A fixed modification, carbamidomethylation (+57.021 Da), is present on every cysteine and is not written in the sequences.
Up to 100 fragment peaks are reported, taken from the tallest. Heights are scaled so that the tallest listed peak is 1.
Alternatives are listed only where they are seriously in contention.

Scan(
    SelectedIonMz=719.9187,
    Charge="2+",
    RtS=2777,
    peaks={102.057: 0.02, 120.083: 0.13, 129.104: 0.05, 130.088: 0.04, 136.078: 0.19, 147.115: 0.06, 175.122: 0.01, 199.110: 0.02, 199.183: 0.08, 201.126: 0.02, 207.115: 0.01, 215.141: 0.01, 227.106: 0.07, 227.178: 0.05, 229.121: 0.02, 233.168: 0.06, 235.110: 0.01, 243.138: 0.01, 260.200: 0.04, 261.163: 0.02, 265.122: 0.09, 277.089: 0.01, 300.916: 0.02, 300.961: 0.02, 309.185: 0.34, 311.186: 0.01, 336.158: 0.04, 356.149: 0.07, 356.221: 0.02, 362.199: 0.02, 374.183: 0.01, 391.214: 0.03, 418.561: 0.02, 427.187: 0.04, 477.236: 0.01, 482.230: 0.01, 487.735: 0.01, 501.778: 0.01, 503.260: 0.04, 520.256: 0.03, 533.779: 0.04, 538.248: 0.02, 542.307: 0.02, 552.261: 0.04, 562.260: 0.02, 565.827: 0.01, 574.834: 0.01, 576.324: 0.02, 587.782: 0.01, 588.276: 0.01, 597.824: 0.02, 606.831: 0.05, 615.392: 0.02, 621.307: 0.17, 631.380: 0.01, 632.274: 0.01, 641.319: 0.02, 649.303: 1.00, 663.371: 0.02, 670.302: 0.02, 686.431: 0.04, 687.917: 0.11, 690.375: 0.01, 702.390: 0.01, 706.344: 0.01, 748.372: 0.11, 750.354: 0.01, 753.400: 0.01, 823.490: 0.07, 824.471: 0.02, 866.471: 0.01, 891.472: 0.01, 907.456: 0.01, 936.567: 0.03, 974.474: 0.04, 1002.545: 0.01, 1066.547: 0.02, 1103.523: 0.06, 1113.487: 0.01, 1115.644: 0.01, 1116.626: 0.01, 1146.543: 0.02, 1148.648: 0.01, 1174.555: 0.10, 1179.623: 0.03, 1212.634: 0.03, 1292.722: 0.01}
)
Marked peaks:
147.115 y1
260.200 y2
615.392 y5
686.431 y6
823.490 y7
936.567 y8
542.307 y9^2
606.831 y10^2
663.371 y11^2
227.178 b2
356.221 b3
503.260 b4
753.400 b6
1066.547 b9
533.779 b9^2
1179.623 b10
1292.722 b11
129.104 y1-H2O
130.088 y1-NH3
1148.648 y10-CH4SO
574.834 y10-CH4SO^2
597.824 y10-H2O^2
1002.545 b9-CH4SO
199.183 a2
687.917 precursor-CH4SO^2
102.057 imm(E)
Suggested sequence: LLEM[+15.9949]IHAQNLLK
Posterior probability: 0.99
Chemical formula: C64H111N17O18S
Calculated mass: 1437.8014 Da
Error: +14.9 ppm
Intensity explained: 22%
Cleavages seen: 10 of 11
Stretches of unproven order: Q8-N9

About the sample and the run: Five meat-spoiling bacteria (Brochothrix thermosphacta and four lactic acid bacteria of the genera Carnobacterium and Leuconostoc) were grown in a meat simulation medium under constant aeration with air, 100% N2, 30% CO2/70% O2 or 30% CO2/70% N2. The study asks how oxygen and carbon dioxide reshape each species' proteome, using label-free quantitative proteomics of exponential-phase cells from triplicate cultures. The sample: material: bacterial cells; medium: meat simulation medium; time: exponential growth phase. Digestion: trypsin. The spectra come from Q Exactive HF-X, and fragmentation was by HCD.